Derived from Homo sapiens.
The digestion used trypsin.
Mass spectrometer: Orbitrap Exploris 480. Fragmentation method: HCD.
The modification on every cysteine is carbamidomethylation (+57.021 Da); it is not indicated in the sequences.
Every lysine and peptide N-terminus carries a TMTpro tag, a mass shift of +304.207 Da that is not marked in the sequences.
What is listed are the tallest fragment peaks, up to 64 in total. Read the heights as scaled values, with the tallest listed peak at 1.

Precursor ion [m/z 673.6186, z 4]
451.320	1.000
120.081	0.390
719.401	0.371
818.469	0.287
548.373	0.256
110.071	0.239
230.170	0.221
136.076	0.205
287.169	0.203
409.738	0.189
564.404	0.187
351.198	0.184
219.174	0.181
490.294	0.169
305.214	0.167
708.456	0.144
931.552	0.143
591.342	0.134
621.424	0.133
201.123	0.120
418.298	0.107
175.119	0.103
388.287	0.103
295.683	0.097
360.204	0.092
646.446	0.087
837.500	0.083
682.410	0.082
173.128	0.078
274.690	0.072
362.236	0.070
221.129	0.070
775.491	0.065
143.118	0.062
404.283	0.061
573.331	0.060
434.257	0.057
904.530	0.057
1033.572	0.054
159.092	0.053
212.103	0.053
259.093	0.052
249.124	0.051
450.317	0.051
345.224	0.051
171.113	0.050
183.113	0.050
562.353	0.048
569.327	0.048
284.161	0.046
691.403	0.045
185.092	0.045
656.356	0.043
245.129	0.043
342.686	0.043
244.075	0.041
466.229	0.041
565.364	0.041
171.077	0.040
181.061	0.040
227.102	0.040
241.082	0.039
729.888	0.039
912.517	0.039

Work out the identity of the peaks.
451.320 y(1), 120.081 F immonium, 719.401 b(4), 818.469 b(5), 564.404 y(2), 490.294 b(2), 305.214 whole tag, 708.456 y(4), 931.552 b(6), 591.342 b(3), 621.424 y(3), 201.123 int(TV), 837.500 y(5), 173.128 int(TV-CO), 362.236 b(1), 221.129 int(TF-CO), 143.118 int(GI-CO), 573.331 b(3)-H2O, 249.124 int(TF), 171.113 int(GI), 183.113 int(TV-H2O), 691.403 a(4)

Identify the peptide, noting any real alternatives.
GQTQVLCTVTFDSLESGIK - 0.99

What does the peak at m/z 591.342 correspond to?
Peak at m/z 591.342, assigned b(3): the first 3 residues (GQT), charge 1+.

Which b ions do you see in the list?
b1, b2, b3, b4, b5 and b6.